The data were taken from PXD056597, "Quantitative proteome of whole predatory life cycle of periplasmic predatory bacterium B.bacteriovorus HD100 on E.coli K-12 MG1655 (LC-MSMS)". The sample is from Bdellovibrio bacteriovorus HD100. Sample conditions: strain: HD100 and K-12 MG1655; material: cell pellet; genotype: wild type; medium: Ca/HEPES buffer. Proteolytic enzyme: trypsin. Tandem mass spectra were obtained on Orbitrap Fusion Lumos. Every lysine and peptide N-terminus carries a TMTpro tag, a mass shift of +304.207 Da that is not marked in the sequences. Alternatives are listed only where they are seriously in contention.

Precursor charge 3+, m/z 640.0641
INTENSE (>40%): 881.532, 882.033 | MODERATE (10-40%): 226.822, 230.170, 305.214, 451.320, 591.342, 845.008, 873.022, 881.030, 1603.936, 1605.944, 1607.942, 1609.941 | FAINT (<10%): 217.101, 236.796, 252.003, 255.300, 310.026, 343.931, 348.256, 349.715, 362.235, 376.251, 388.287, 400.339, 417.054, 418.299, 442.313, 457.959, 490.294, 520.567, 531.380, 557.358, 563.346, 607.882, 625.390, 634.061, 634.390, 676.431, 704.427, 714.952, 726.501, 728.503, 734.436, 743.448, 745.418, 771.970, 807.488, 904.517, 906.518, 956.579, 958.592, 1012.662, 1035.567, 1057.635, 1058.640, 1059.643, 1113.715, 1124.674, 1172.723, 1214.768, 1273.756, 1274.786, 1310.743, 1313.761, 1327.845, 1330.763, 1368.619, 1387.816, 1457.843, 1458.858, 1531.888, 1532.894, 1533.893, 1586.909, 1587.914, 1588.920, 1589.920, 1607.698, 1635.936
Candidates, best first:
1. ANTITTEKK - almost certain
Calculated monoisotopic mass: 1917.1717 Da; Precursor mass error: -0.6 ppm; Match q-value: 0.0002; Observed mass: 1917.170 Da; Residues whose order the peaks leave open: none
What each peak is:
| m/z | ion |
|---|---|
| 451.320 | y1+ |
| 591.342 | b3+ |
| 305.214 | cleaved tag |
| 704.427 | b4+ |
| 376.251 | b1+ |
| 490.294 | b2+ |
| 1214.768 | y5+ |
| 607.882 | y5++ |
| 634.390 | precursor-NH3+++ |
| 771.970 | y8++ |
| 1113.715 | y4+ |
| 348.256 | a1+ |
| 734.436 | b8++ |
| 1035.567 | b7+ |
| 634.061 | precursor-H2O+++ |
| 1012.662 | y3+ |
| 1327.845 | y6+ |
| 714.952 | y7++ |
| 442.313 | y2++ |
| 557.358 | y4++ |
| 676.431 | a4+ |
| 906.518 | b6+ |
| 563.346 | a3+ |